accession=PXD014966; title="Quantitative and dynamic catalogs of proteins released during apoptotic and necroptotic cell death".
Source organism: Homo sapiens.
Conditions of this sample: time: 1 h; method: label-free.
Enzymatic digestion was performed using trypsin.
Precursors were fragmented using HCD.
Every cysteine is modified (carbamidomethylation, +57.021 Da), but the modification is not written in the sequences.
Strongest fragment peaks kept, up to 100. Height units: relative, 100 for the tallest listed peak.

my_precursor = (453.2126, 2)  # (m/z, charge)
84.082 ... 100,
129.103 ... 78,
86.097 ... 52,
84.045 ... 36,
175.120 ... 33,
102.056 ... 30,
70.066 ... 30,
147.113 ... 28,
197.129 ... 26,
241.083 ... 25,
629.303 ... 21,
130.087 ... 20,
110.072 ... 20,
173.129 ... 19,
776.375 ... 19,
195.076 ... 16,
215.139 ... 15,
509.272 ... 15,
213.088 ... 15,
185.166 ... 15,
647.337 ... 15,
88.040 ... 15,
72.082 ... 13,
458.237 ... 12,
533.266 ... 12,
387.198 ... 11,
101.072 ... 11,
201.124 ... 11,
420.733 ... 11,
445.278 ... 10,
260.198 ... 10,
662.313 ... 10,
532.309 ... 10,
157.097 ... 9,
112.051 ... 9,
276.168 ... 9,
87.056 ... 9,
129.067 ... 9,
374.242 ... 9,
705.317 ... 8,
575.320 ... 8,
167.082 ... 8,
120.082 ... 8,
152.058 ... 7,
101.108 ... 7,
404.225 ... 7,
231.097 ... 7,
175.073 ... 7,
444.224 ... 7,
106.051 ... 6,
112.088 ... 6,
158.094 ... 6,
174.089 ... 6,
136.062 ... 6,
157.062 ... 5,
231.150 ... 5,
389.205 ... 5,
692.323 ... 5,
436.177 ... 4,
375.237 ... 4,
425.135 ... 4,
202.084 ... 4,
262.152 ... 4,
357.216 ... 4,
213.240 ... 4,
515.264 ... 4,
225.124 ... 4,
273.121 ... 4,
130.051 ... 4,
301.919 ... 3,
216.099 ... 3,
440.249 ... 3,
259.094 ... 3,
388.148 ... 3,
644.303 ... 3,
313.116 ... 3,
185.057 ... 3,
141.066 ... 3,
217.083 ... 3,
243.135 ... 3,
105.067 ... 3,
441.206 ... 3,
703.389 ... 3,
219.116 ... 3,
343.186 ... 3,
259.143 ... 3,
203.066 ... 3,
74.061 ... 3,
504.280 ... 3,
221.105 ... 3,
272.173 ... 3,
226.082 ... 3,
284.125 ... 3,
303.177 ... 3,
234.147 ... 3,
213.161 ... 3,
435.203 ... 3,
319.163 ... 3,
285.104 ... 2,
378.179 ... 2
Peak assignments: 84.045 [immonium E-H2O] | 84.082 [immonium K-NH3] | 86.097 [immonium L/I] | 87.056 [immonium N] | 88.040 [immonium D] | 101.108 [immonium K] | 102.056 [a1] | 129.103 [y1-H2O] | 130.087 [y1-NH3] | 147.113 [y1] | 231.097 [a2] | 241.083 [b2-H2O] | 259.094 [b2] | 260.198 [y2] | 273.121 [int. SAN] | 357.216 [y3-NH3] | 374.242 [y3] | 388.148 [int. DSAN] | 445.278 [y4] | 532.309 [y5] | 647.337 [y6] | 776.375 [y7]
Proposed peptide: EEDSANLK [very high]
Formula: C36H60N10O17; Explained intensity: 46%; Backbone bonds with an ion: 7 of 7; Source protein: CD2-associated protein (CD2AP, Q9Y5K6); Neutral mass: 904.411 Da